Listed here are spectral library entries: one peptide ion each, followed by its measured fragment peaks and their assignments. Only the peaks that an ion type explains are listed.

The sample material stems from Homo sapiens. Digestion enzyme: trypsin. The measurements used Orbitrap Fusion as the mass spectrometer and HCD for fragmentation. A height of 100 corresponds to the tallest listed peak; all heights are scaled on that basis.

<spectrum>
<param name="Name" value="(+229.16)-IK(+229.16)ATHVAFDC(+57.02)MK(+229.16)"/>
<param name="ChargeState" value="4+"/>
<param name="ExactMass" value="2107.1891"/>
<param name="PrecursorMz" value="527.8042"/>
<mz>110.071 120.081 230.170 337.224 370.246 376.276 393.925 436.802 481.290 505.332 507.316 554.865 590.385 667.347 721.432 782.374 929.444 1000.481</mz>
<intensity>20 12 24 21 10 50 16 30 17 100 27 19 18 27 15 26 22 11</intensity>
<assignment>"imm. H" "imm. F" "whole tag" "b5^3" "b6^3" "y1" "b7^3" "b4^2" "b9^3" "b5^2" "y2" "b6^2" "b7^2" "y3" "b9^2" "y4" "y5" "y6"</assignment>
</spectrum>
Confidence: 99%

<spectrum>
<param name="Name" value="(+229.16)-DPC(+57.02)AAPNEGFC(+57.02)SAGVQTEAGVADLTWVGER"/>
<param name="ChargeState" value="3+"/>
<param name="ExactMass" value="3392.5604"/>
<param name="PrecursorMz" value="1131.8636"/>
<mz>120.081 175.119 212.103 230.170 341.145 345.196 361.182 398.166 460.252 602.280 645.326 646.330 673.317 716.361 744.355 747.378 860.462 955.454 975.491 1046.526 1084.490 1141.516 1145.593 1202.616 1273.652 1288.582 1402.698 1448.604 1503.741 1606.677 1614.783 1631.803 1663.699 1762.774 1787.891</mz>
<intensity>6 9 7 5 8 15 20 8 10 8 6 16 26 11 100 12 24 9 15 34 14 17 8 34 28 23 13 8 20 6 9 13 7 8 7</intensity>
<assignment>"imm. F" "y1" "PN internal" "whole tag" "PNE internal" "b1" "y3" "PNEG internal" "y4" "b3" "a4" "y5" "b4" "a5" "b5" "y6" "y7" "b7" "y8" "y9" "b8" "b9" "y10" "y11" "y12" "b10" "y13" "b11" "y14" "b13" "y15-NH3" "y15" "b14" "b15" "y17"</assignment>
</spectrum>
Confidence: 99%